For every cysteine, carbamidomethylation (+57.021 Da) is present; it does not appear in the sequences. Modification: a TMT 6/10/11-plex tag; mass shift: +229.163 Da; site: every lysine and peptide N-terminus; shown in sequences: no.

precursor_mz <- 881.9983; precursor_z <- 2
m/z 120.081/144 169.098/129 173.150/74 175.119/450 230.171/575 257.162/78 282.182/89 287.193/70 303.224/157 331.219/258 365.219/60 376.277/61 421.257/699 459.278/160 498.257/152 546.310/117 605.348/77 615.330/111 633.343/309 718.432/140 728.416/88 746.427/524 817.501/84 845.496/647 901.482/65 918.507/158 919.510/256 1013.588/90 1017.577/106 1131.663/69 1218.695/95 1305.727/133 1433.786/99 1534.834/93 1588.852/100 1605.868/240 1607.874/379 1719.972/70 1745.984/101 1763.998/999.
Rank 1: TQSSLVPALTDFVR, almost certain, 99%
Elemental formula: C76[13C]4H132N19[15N]O24
Theoretical neutral mass: 1761.9828 Da
Explained intensity: 65%
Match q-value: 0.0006
From protein: Protein CutA (CUTA, O60888)
Residues: 125-138
Annotation:
mz,ion
120.081,Imm-F
169.098,internal PA
175.119,y1
230.171,whole tag
257.162,y2-NH3
282.182,internal PAL
303.224,a1
331.219,b1
421.257,y3
459.278,b2
498.257,internal PALTD
546.310,b3
605.348,a4
615.330,b4-H2O
633.343,b4
718.432,a5
728.416,b5-H2O
746.427,b5
817.501,a6
845.496,b6
901.482,y8-NH3
918.507,y8
1013.588,b8
1017.577,y9

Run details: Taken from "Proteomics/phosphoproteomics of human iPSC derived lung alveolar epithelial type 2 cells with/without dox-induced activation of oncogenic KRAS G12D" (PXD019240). Material from Homo sapiens was analysed. Protease used: trypsin. Acquired on Q Exactive HF-X. Note that fragments of known charge are reported as if singly charged.